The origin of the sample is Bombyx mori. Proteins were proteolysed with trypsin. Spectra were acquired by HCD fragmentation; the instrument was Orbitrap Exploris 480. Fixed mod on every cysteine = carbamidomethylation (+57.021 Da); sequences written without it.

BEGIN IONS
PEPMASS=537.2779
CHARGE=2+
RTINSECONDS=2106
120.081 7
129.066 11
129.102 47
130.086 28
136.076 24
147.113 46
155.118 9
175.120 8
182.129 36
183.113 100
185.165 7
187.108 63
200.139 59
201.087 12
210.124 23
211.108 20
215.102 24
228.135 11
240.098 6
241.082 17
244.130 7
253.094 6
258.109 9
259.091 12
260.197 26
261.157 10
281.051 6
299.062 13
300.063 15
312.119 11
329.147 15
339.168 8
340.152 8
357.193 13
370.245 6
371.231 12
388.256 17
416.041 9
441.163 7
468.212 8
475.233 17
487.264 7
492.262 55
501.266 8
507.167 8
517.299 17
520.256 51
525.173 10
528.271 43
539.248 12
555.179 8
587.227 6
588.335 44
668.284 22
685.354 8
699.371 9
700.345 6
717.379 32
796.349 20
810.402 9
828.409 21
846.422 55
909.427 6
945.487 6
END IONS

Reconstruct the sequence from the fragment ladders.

The precursor ion (m/z 537.2779, charge 2+) has a neutral mass of 1072.541 Da.

Take water plus a proton (19.018) as the start and read the y series from the C-terminus:
y1 147.113: +128.095 = K
y2 260.197: +113.084 = L/I
y3 388.256: +128.059 = Q
y4 517.299: +129.043 = E
y5 588.335: +71.036 = A
y6 717.379: +129.044 = E
y7 846.422: +129.043 = E
y8 945.487: +99.065 = V
Difference between MH+ and the last y ion: 128.06 = Q

Spectrum assigned to QVEEAEQLK (calc. 1072.540 Da). The masses do not tell L from I, so that choice is not read from the ladders.

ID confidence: very strong, 99%
Fragment ions: [(129.102, "y1-18"), (130.086, "y1-17"), (147.113, "y1"), (200.139, "a2"), (201.087, "int EA"), (210.124, "b2-18"), (211.108, "b2-17"), (228.135, "b2"), (240.098, "int EQ-18"), (241.082, "int EE-18"), (258.109, "int EQ"), (259.091, "int EE"), (260.197, "y2"), (329.147, "int AEQ"), (339.168, "b3-18"), (340.152, "b3-17"), (370.245, "y3-18"), (371.231, "y3-17"), (388.256, "y3"), (468.212, "b4-18"), (517.299, "y4"), (528.271, "precursor-18(2+)"), (539.248, "b5-18"), (588.335, "y5"), (668.284, "b6-18"), (699.371, "y6-18"), (717.379, "y6"), (796.349, "b7-18"), (828.409, "y7-18"), (846.422, "y7"), (909.427, "b8-18"), (945.487, "y8")]